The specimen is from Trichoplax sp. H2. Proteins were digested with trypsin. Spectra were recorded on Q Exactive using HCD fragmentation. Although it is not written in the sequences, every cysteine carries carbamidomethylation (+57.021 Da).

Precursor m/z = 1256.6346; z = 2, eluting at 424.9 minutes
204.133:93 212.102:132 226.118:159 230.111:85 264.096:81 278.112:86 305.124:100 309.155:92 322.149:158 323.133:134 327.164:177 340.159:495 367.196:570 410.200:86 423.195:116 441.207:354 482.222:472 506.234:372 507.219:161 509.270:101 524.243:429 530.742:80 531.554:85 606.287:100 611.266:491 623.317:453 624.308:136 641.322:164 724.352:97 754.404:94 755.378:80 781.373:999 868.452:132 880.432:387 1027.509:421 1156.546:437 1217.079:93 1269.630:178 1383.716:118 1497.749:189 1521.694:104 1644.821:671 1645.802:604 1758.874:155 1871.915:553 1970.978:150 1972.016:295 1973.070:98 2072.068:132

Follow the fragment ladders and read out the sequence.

The neutral mass of the precursor (m/z 1256.6346, 2+) is 2511.255 Da.

y series, read from the C-terminus, starting from water plus a proton (19.018):
y2 204.133: +185.115 = tentatively G + K, order unknown
y3 367.196: +163.063 = Y
y4 482.222: +115.026 = D
y5 611.266: +129.044 = E
y6 724.352: +113.086 = L/I
y7 781.373: +57.021 = G
y8 880.432: +99.059 = V
y9 1027.509: +147.077 = F
y10 1156.546: +129.037 = E
y11 1269.630: +113.084 = L/I
y13 1497.749: +228.119 = tentatively D + L/I, or E + V, order unknown
y14 1644.821: +147.072 = F
y(n) 2072.068: +427.247 = an unassigned stretch
Subtract the last y ion from the whole peptide (MH+): 440.19 = an unassigned stretch

b fragments, read from the N-terminus, starting with one proton (1.007):
b2 212.102: +211.095 = tentatively N + P, order unknown
b3 340.159: +128.057 = Q
b4 441.207: +101.048 = T
b6 641.322: +200.115 = tentatively L/I + S, or T + V, order unknown
b7 755.378: +114.056 = N
b8 868.452: +113.074 = L/I

Sequence with mass gaps: (211.095 Da)QT(200.115 Da)NLF(228.119 Da)LEFVGLEDY(185.115 Da). L is written for L/I.

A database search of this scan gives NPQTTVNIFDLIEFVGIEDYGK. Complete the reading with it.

211.095 = NP (calculated 211.096)
200.115 = TV (calculated 200.116)
228.119 = DL (calculated 228.111)
185.115 = GK (calculated 185.116)
The peptide's calculated mass is 2511.253 Da.

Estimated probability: 99%
Fragment annotation: 204.133 (y2), 212.102 (b2), 226.118 (internal PQ), 230.111 (internal QT), 309.155 (internal PQT-18), 322.149 (b3-18), 323.133 (b3-17), 327.164 (internal PQT), 340.159 (b3), 367.196 (y3), 423.195 (b4-18), 441.207 (b4), 482.222 (y4), 524.243 (b5-18), 611.266 (y5), 623.317 (b6-18), 624.308 (b6-17), 641.322 (b6), 724.352 (y6), 755.378 (b7), 781.373 (y7), 868.452 (b8), 880.432 (y8), 1027.509 (y9), 1156.546 (y10), 1269.630 (y11), 1497.749 (y13), 1644.821 (y14), 1871.915 (y16), 1970.978 (y17), 2072.068 (y18)